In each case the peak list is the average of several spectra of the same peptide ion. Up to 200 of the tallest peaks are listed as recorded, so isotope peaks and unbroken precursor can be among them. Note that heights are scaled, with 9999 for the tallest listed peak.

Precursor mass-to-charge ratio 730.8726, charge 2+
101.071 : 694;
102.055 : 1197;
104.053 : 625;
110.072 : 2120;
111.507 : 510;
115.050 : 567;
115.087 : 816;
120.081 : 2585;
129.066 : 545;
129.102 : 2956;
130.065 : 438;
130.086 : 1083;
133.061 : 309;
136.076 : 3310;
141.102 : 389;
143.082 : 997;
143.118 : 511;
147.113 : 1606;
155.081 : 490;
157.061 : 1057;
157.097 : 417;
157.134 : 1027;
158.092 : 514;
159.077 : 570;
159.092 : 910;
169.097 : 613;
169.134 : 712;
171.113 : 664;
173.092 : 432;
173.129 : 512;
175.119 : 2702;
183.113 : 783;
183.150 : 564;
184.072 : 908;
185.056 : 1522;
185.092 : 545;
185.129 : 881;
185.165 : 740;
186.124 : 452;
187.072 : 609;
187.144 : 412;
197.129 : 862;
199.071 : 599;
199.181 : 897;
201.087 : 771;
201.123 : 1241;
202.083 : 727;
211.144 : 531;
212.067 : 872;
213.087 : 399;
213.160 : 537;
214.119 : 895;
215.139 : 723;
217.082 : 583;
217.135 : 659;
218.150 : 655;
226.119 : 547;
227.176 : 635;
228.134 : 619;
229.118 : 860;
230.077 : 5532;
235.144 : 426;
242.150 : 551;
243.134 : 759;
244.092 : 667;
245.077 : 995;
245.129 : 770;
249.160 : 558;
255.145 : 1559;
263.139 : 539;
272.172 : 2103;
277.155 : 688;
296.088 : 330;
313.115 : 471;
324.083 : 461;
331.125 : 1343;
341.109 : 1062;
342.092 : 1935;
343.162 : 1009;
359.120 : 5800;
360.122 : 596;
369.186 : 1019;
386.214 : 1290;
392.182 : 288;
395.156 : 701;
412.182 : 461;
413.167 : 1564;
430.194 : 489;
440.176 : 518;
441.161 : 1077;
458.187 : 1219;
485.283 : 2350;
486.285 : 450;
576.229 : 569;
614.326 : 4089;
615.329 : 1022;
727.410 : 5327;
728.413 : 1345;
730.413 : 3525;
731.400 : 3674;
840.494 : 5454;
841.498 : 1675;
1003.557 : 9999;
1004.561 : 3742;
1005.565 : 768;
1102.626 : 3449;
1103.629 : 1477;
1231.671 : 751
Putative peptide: NN(deam)EVYLIEVNPR (likely, 75%) or N(deam)NEVYLIEVNPR (unlikely, 20%)
Protein match: Carbamoyl phosphate synthase large chain (carB, P00968)
Residues: 834-845
Fragment ions, assuming the first:
102.055,immonium E
136.076,immonium Y
158.092,y1-NH3
175.119,y1
186.124,int(VN-CO)
199.181,int(LI-CO)
201.123,int(EV-CO)
202.083,a2
212.067,b2-H2O
214.119,int(VN)
215.139,int(IE-CO)
217.082,int(N(deam)E-CO)
227.176,int(LI)
229.118,int(EV)
230.077,b2
235.144,int(VY-CO)
243.134,int(IE)
245.077,int(N(deam)E)
249.160,int(YL-CO)
255.145,y2-NH3
263.139,int(VY)
272.172,y2
277.155,int(YL)
331.125,a3
341.109,b3-H2O
342.092,b3-NH3
343.162,int(EVN)
359.120,b3
360.122,b3 isotope
369.186,y3-NH3
386.214,y3
392.182,int(EVY)
430.194,a4
440.176,b4-H2O
441.161,b4-NH3
458.187,b4
485.283,y4
486.285,y4 isotope
614.326,y5
615.329,y5 isotope
727.410,y6
728.413,y6 isotope
840.494,y7
841.498,y7 isotope
1003.557,y8
1004.561,y8 isotope
1005.565,y8 2nd isotope
1102.626,y9
1103.629,y9 isotope
1231.671,y10

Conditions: Organism(s): Escherichia coli. The peptide ions were fragmented by HCD.